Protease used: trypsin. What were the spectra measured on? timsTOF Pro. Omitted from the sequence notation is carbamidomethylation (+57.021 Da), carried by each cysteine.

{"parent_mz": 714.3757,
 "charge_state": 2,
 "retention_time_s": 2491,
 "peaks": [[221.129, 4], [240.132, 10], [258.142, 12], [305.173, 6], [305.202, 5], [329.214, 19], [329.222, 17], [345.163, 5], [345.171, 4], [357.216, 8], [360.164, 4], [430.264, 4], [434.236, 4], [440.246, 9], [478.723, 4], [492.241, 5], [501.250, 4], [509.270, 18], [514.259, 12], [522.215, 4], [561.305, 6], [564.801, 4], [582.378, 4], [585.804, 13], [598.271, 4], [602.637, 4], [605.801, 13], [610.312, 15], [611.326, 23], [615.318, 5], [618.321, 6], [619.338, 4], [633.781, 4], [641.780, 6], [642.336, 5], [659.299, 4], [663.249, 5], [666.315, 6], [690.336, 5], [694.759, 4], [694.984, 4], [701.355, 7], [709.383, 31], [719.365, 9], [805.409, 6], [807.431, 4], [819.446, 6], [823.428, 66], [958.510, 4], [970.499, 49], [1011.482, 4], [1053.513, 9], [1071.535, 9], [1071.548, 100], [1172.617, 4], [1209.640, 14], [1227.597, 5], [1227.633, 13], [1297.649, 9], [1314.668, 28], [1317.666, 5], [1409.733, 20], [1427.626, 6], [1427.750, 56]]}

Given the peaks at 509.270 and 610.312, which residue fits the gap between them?
A gap of 101.042 fits threonine (T), residue mass 101.048.

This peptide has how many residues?
The peptide has 14 residues.

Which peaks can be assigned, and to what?
240.132 (b3-H2O); 258.142 (b3); 357.216 (b4); 434.236 (y4-H2O); 440.246 (b5-H2O); 492.241 (y5-NH3); 509.270 (y5); 585.804 (y11++); 605.801 (y12-NH3++); 610.312 (y6); 701.355 (b7-H2O); 709.383 (y7); 719.365 (b7); 805.409 (y8-H2O); 823.428 (y8); 958.510 (b10-H2O); 970.499 (y9); 1071.548 (y10); 1209.640 (y12-H2O); 1227.633 (y12); 1297.649 (y13-NH3); 1314.668 (y13); 1427.750 (prec)

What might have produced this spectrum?
ISGVTFNVTGFSAK
Estimated confidence: confident

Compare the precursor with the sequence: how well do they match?
Referenced to the computed m/z of 714.3801, the error is -6.1 ppm.